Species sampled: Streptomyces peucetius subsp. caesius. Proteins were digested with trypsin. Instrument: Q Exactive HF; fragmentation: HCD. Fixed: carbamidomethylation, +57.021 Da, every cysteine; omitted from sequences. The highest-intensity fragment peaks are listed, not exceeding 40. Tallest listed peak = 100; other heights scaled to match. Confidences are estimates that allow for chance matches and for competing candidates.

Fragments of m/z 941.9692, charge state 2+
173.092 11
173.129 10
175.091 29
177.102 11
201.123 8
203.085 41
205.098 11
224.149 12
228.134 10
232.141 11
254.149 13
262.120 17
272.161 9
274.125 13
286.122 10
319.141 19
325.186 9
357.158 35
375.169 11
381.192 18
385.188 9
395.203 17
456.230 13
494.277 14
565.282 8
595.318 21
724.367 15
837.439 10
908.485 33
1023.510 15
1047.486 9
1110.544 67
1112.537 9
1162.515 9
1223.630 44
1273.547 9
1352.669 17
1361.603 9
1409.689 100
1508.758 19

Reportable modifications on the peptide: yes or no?
No.

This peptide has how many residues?
Residue count: 18.

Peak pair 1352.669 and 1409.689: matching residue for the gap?
The gap equals 57.020 and corresponds to glycine (G), which has a residue mass of 57.021.

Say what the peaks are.
ion	m/z
y_2 +GR	232.141
y_3 +Y	395.203
y_4 +V	494.277
y_5 +T	595.318
y_6 +E	724.367
y_7 +L	837.439
y_8 +A	908.485
y_9 +D	1023.510
y_10 +S	1110.544
y_11 +I	1223.630
y_12 +E	1352.669
y_13 +G	1409.689
y_14 +V	1508.758
b_2 +AM	203.085
b_3 +A	274.125
b_4 +T	375.169
b_4-H2O	357.158
b_5-H2O	456.230
a_2	175.091
int(AT)	173.092
int(TV-CO)	173.129
int(TV)	201.123
int(ATV-H2O)	254.149
int(ATV)	272.161

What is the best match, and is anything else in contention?
AMATVGEISDALETVYGR
Certainty: confident

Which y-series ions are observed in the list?
y2, y3, y4, y5, y6, y7, y8, y9, y10, y11, y12, y13 and y14.